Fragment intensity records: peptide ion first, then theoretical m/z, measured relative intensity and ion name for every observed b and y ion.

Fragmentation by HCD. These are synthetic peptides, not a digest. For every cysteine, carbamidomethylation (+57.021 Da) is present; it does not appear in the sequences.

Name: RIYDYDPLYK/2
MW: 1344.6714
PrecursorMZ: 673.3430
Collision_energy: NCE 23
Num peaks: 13
147.113 7 y1
310.176 18 y2
413.690 1 b6++
462.217 7 b7++
518.759 2 b8++
520.313 87 y4
548.283 16 b4
600.290 1 b9++
798.403 12 y6
826.373 100 b6
923.426 2 b7
1036.510 26 b8
1199.573 13 b9

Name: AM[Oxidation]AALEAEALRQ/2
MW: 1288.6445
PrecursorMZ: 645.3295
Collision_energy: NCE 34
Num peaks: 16
147.076 42 y1
219.080 89 b2
290.117 100 b3
303.178 14 y2
361.154 33 b4
416.262 9 y3
474.238 5 b5
487.299 28 y4
603.281 2 b6
616.341 25 y5
687.378 69 y6
803.360 2 b8
816.421 91 y7
929.505 90 y8
1000.542 56 y9
1071.579 94 y10

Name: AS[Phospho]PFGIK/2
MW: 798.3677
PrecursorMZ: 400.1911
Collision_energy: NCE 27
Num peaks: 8
147.113 44 y1
239.043 36 b2
260.197 12 y2
281.173 23 y5++
317.218 44 y3
464.287 93 y4
561.340 100 y5
728.338 8 y6

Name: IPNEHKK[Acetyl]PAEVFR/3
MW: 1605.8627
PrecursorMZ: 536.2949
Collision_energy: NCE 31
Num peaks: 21
175.119 3 y1
211.144 4 b2
322.187 1 y2
359.698 17 y6++
360.195 2 b6++
421.256 5 y3
444.751 6 y7++
445.248 5 b7++
508.798 5 y8++
550.298 7 y4
577.327 15 y9++
591.289 1 b5
621.336 7 y5
641.849 6 y10++
698.870 28 y11++
718.388 51 y6
719.383 11 b6
747.397 100 y12++
888.494 13 y7
889.489 4 b7
1016.589 6 y8

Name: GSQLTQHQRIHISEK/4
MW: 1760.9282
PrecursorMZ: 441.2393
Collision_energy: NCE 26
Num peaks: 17
145.061 18 b2
147.113 11 y1
273.119 4 b3
363.187 7 y3
383.216 5 y9+++
425.902 4 y10+++
440.717 5 b8++
441.761 9 y7++
459.585 46 y11+++
476.271 5 y4
497.279 100 y12+++
505.791 11 y8++
539.966 14 y13+++
574.320 23 y9++
638.349 12 y10++
688.873 28 y11++
745.415 4 y12++

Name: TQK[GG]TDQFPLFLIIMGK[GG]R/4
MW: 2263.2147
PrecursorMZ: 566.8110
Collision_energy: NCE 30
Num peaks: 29
175.119 8 y1
230.114 14 b2
303.163 8 y4++
344.667 3 b5++
359.705 8 y5++
408.696 3 b6++
416.247 4 y6++
417.257 8 y2
434.597 5 y10+++
474.278 67 y3
482.230 7 b7++
530.757 3 b8++
573.299 8 b4
587.299 16 b9++
605.319 100 y4
651.392 30 y10++
660.833 18 b10++
688.326 5 b5
717.375 15 b11++
718.403 80 y5
724.926 8 y11++
773.917 5 b12++
816.385 14 b6
831.487 30 y6
944.571 12 y7
963.453 11 b7
1091.639 15 y8
1173.590 2 b9
1433.742 2 b11

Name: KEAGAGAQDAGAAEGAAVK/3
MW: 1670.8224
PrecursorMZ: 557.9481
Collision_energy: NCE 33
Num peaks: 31
147.113 12 y1
229.124 2 b5++
246.181 12 y2
257.635 2 b6++
258.145 4 b2
293.153 11 b7++
317.218 15 y3
323.182 4 y7++
329.182 9 b3
357.182 8 b8++
386.203 5 b4
387.211 2 y9++
388.255 6 y4
414.696 22 b9++
445.277 44 y5
450.215 5 b10++
457.241 20 b5
478.725 6 b11++
514.262 42 b6
574.320 42 y6
585.299 50 b7
645.357 79 y7
713.358 16 b8
716.394 26 y8
773.415 100 y9
828.385 51 b9
844.452 17 y10
899.422 6 b10
956.443 14 b11
959.479 21 y11
1027.480 5 b12